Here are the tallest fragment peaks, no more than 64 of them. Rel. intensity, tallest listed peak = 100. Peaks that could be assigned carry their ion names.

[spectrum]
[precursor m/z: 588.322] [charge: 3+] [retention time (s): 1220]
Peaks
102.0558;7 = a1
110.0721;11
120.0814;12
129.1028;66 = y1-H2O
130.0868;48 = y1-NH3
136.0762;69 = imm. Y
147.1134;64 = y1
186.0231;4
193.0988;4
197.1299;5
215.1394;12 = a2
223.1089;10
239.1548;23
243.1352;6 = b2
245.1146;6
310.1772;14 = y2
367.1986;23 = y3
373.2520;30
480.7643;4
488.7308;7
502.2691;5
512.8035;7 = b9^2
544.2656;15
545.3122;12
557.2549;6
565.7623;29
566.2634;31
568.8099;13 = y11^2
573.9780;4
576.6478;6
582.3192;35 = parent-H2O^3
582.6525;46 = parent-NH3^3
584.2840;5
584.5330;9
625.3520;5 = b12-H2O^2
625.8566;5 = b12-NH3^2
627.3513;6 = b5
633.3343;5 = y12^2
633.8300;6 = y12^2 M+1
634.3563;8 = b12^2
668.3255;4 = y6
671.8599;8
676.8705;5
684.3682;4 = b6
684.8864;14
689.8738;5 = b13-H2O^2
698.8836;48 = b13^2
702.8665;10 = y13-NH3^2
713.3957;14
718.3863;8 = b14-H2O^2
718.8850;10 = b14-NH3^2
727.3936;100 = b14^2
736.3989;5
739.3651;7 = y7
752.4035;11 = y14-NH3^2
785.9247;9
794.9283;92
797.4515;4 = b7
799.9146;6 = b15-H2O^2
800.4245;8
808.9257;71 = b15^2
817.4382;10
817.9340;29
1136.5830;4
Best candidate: ELVREGIARAATEGYK
Confidence: 0.99
Mods: none
Molecular formula: C76H127N23O25
Backbone bonds with an ion: 11 of 15
Protein match: Isoaspartyl peptidase/L-asparaginase (Asrgl1, Q8C0M9)
Organism: Mus musculus
Neutral mass: 1761.944 Da
Order not shown by the fragments: E1-L2, V3-R4, A8-R9, A11-T12

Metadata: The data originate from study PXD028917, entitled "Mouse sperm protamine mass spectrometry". Derived from Mus musculus. Conditions of this sample: material: sperm; extract: acid-extracted protein, gel band of protamine 1 and 2. For digestion, trypsin was used. Mass spectrometer used: Q Exactive.